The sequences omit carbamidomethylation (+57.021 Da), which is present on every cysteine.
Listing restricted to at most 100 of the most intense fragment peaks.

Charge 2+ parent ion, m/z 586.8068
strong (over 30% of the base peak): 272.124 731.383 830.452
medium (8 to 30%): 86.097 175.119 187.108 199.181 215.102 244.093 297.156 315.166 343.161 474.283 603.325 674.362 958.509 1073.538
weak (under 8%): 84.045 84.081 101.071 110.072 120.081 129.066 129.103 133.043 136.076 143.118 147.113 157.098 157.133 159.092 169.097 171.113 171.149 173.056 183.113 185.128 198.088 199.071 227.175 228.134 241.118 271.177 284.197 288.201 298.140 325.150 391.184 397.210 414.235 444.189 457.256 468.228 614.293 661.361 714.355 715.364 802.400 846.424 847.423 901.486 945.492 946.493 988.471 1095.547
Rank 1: VDGAVGAEWIR 99%
Elemental formula: C52H81N15O16; Monoisotopic mass: 1171.5986 Da; Matched intensity: 79%; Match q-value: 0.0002; From protein: Acetyltransferase component of pyruvate dehydrogenase complex (SMACR_09047, A0A8S8ZK53); Protein positions: 436-446; Measured neutral mass: 1171.599 Da; Peptide ends: one end was not made by the enzyme; Residues the ladder does not order: none
Peak annotations:
m/z 84.05: E-H2O immonium
m/z 86.10: L/I immonium
m/z 101.07: internal-GA-CO
m/z 129.07: internal-GA
m/z 129.10: internal-VG-CO
m/z 143.12: internal-AV-CO
m/z 157.10: internal-VG
m/z 159.09: W immonium
m/z 171.11: internal-AV
m/z 173.06: internal-DG
m/z 175.12: y1
m/z 187.11: a2
m/z 215.10: b2
m/z 228.13: internal-GAV
m/z 244.09: internal-DGA
m/z 271.18: y2-NH3
m/z 272.12: b3
m/z 288.20: y2
m/z 315.17: a4
m/z 325.15: b4-H2O
m/z 343.16: b4
m/z 444.19: internal-GAEW
m/z 457.26: y3-NH3
m/z 474.28: y3
m/z 603.33: y4
m/z 674.36: y5
m/z 714.36: y6-NH3
m/z 731.38: y6
m/z 830.45: y7
m/z 901.49: y8
m/z 958.51: y9
m/z 1073.54: y10

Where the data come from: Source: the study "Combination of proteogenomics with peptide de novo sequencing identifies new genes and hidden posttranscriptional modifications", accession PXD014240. The biological source of the sample is Sordaria macrospora. Conditions of this sample: strain: R19027 (wild type); genotype: wild type; genome: PRJNA391581; material: mycelium; time: 7 days; medium: BMM liquid medium; method: trypsin digestion, pH 8. The protein sample was treated with trypsin for digestion.